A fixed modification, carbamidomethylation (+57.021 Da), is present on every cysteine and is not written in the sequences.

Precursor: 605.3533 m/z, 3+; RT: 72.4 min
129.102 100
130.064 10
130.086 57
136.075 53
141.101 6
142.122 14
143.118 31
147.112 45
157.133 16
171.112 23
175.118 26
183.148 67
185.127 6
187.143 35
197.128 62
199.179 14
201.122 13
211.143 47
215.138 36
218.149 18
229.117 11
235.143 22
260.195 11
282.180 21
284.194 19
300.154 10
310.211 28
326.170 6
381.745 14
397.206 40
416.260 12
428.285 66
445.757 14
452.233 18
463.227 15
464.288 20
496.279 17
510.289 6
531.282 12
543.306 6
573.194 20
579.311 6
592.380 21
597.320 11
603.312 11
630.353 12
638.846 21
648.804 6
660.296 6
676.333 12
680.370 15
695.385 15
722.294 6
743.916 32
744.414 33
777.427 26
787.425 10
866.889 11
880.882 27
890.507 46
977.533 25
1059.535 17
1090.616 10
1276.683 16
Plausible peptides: {"LTLPLADLSPLHDPLAK": "very high"}
Modifications: none
Bond coverage: 12 of 16
From protein: Helicase-like protein (Moth_0640, Q2RKS1)
Protein's organism: Moorella thermoacetica
Observed mass: 1813.038 Da
Residues the ladder does not order: L1-T2, A6-D7, P10-L11, P14-L15
Labelled peaks: y1 (147.112); y2 (218.149); y4 (428.285); y5 (543.306); y6 (680.370); y8 (890.507); y8 2+ (445.757); y9 (977.533); y10 (1090.616); y12 (1276.683); y12 2+ (638.846); y13 2+ (695.385); y14 2+ (743.916); y14 3+ (496.279); b2 (215.138); y1-H2O (129.102); y1-NH3 (130.086); y2-NH3 (201.122); b2-H2O (197.128); b3-H2O (310.211); a2 (187.143); internal PLA (282.180); internal LAD (300.154); internal DPL (326.170); internal PLAD (397.206); internal PLHD (463.227); internal PLADL (510.289); internal PLADLS (597.320); y14 2+ M+1 (744.414)

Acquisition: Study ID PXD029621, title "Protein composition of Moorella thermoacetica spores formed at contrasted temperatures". The sample under study is from Moorella thermoacetica ATCC 39073. Cleaved with trypsin. Fragmentation: HCD; instrument: Exactive Plus.